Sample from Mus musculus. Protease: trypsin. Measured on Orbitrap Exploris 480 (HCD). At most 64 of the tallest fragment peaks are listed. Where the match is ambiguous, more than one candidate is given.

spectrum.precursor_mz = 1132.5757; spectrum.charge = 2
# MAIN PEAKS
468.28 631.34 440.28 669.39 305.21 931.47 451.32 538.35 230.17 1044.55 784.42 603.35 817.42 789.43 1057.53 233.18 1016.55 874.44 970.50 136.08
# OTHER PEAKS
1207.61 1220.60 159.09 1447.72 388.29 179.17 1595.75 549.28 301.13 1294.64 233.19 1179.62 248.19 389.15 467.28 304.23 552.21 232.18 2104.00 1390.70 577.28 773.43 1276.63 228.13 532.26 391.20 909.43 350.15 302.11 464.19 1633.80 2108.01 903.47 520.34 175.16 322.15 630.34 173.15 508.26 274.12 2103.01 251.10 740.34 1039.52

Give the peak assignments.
{"y1 +K[TMTpro]": 451.32, "y2 +S": 538.35, "y3 +M": 669.39, "y4 +D": 784.42, "y5 +W": 970.50, "y6 +S": 1057.53, "y7 +Y": 1220.60, "y9 +GL": 1390.70, "y10 +G": 1447.72, "y11 +W": 1633.80, "b1 +[TMTpro]-Y": 468.28, "b2 +Y": 631.34, "b3 +W": 817.42, "b4 +G": 874.44, "b5 +G": 931.47, "b6 +L": 1044.55, "b7 +Y": 1207.61, "b8 +S": 1294.64, "b10 +WD": 1595.75, "y2-H2O": 520.34, "y6-H2O": 1039.52, "b8-H2O": 1276.63, "a1": 440.28, "a2": 603.35, "a3": 789.43, "a5": 903.47, "a6": 1016.55, "a7": 1179.62, "internal GGL": 228.13, "internal YS": 251.10, "internal SW": 274.12, "internal WGG": 301.13, "internal WD": 302.11, "internal YW-CO": 322.15, "internal YW": 350.15, "internal SWD": 389.15, "internal GGLY": 391.20, "internal YWGG": 464.19, "internal YSWD": 552.21, "immonium Y": 136.08, "immonium W": 159.09, "intact tag": 305.21}

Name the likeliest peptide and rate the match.
[TMTpro]-YYWGGLYSWDMSK[TMTpro] (0.99)